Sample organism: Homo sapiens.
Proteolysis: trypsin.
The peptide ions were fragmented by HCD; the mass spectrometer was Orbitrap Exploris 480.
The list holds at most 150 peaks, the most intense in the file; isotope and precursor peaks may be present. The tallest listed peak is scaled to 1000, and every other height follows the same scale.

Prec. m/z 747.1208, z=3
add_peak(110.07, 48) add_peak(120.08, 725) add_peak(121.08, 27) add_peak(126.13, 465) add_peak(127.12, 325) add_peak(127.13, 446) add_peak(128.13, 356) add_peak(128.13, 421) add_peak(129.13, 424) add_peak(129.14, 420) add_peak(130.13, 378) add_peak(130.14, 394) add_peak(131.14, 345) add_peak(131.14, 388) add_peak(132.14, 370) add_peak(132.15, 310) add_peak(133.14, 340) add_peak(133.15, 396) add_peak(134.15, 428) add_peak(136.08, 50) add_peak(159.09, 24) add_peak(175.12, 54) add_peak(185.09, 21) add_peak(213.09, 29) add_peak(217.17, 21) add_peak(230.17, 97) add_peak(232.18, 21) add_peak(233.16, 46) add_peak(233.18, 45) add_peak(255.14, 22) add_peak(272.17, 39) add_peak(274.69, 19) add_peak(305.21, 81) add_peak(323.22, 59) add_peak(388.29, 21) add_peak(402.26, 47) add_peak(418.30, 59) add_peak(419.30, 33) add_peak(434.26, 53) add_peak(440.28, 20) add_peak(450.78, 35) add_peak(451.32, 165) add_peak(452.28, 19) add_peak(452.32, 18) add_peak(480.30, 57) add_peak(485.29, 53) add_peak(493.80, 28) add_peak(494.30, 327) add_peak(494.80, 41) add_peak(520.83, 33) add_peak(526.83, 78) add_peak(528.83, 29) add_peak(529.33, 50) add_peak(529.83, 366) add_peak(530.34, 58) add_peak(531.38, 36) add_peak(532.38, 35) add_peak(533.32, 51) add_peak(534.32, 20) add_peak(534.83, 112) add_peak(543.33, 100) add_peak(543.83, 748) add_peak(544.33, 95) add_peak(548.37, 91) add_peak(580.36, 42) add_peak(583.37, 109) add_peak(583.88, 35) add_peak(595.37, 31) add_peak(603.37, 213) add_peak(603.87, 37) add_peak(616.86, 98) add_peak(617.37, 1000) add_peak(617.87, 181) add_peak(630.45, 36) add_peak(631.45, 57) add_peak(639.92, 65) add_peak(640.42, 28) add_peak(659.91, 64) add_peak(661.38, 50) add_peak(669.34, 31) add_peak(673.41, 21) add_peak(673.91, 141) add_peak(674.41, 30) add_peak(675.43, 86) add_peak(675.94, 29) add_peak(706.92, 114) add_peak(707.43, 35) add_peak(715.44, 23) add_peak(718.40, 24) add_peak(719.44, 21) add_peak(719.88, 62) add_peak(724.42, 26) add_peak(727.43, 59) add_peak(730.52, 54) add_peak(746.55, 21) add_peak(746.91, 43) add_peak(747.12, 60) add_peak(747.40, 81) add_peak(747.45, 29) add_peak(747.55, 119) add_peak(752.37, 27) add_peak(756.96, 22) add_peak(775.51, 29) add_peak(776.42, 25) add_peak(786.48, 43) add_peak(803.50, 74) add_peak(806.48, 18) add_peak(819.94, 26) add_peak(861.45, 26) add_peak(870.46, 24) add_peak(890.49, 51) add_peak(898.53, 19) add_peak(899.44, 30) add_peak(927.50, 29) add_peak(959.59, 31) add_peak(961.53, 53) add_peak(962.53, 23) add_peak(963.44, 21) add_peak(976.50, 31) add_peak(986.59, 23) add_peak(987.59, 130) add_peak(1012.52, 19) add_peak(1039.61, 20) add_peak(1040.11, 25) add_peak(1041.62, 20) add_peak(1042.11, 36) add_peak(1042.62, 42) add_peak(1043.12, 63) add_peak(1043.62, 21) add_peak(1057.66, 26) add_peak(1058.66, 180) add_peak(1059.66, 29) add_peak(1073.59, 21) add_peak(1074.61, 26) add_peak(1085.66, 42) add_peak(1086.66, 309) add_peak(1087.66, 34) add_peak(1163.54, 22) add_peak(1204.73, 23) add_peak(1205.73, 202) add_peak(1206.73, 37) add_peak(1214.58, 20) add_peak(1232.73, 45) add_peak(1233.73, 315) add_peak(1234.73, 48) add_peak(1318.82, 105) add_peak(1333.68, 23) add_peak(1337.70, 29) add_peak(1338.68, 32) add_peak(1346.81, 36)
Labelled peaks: 451.32 = y(1) +K(+304.21), 580.36 = y(2) +E, 727.43 = y(3) +F, 890.49 = y(4) +Y, 961.53 = y(5) +A, 1074.61 = y(6) +I, 526.83 = b(4)^2, 583.37 = b(5)^2 +L, 639.92 = b(6)^2 +I, 675.43 = b(7)^2 +A, 756.96 = b(8)^2 +Y, 747.12 = precursor^3, 120.08 = imm. F, 136.08 = imm. Y, 305.21 = cleaved tag, 126.13 = reporter ion, 127.12 = reporter ion, 127.13 = reporter ion, 128.13 = reporter ion, 128.13 = reporter ion, 129.13 = reporter ion, 129.14 = reporter ion, 130.13 = reporter ion, 130.14 = reporter ion, 131.14 = reporter ion, 131.14 = reporter ion, 132.14 = reporter ion, 132.15 = reporter ion, 133.14 = reporter ion, 133.15 = reporter ion, 134.15 = reporter ion, 121.08 = imm. F 13C, 452.32 = y(1) 13C, 583.88 = b(5)^2 13C, 640.42 = b(6)^2 13C, 675.94 = b(7)^2 13C, 747.45 = precursor^3 13C
Call: (+304.21)-SK(+304.21)VELIAYFEK(+304.21)
How sure: very strong, 99%
Calculated monoisotopic mass: 2238.3445 Da
Error: -1.8 ppm
Share of listed intensity explained: 49%
Bond coverage: 7 of 10
Species: Homo sapiens
Precursor neutral mass: 2238.341 Da
Residues whose order the peaks leave open: S1-E4